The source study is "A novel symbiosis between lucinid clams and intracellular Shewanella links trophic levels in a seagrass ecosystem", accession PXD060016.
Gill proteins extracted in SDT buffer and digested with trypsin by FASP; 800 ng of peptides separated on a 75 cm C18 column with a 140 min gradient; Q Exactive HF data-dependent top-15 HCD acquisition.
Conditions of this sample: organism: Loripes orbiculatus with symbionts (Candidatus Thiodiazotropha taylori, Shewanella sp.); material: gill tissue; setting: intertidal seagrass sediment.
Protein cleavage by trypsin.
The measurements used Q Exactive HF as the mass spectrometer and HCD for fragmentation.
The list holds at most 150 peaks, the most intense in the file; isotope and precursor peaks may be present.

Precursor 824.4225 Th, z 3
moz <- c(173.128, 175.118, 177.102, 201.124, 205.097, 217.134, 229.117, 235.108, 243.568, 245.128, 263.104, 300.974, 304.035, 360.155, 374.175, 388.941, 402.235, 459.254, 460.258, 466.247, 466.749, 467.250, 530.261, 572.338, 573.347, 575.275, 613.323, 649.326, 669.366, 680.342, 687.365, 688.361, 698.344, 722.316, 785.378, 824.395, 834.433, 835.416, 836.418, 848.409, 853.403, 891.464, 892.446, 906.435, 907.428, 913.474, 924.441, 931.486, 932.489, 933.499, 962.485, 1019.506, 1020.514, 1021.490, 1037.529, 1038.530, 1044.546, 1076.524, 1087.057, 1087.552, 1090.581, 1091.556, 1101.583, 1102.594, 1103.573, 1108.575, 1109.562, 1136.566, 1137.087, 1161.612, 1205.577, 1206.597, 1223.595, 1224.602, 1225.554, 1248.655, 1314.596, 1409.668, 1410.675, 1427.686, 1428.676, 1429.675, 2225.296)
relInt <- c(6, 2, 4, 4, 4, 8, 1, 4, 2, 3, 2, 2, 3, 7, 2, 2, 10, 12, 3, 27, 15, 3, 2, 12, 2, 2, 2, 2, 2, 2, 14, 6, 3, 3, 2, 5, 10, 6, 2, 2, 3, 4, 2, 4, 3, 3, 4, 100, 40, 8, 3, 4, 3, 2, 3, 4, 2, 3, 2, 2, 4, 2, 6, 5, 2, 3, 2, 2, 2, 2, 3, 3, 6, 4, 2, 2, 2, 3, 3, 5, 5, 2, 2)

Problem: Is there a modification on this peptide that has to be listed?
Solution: Negative.

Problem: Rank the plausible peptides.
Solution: GFFGTTEIALADFGIPFDLGPASK
ID confidence: 99%

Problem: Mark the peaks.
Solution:
mz,ion
402.235,y4
459.254,y5
572.338,y6
687.365,y7
834.433,y8
931.486,y9
466.247,y9^2+
1101.583,y11
1248.655,y12
205.097,b2
853.403,b8
924.441,b9
1037.529,b10
1108.575,b11
1223.595,b12
1427.686,b14
913.474,y9-H2O
722.316,b7-H2O
906.435,b9-H2O
1019.506,b10-H2O
1205.577,b12-H2O
1409.668,b14-H2O
177.102,a2
201.124,DL-CO internal
217.134,PF-CO internal
229.117,DL internal
235.108,DF-CO internal
245.128,PF internal
263.104,DF internal
360.155,PFD internal
530.261,PFDLG internal
460.258,y5 13C
466.749,y9^2+ 13C
467.250,y9^2+ 13C2
573.347,y6 13C
932.489,y9 13C
933.499,y9 13C2
1020.514,b10-H2O 13C
1038.530,b10 13C
1102.594,y11 13C
1224.602,b12 13C
1410.675,b14-H2O 13C

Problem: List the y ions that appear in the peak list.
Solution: y4, y5, y6, y7, y8, y9, y11 and y12.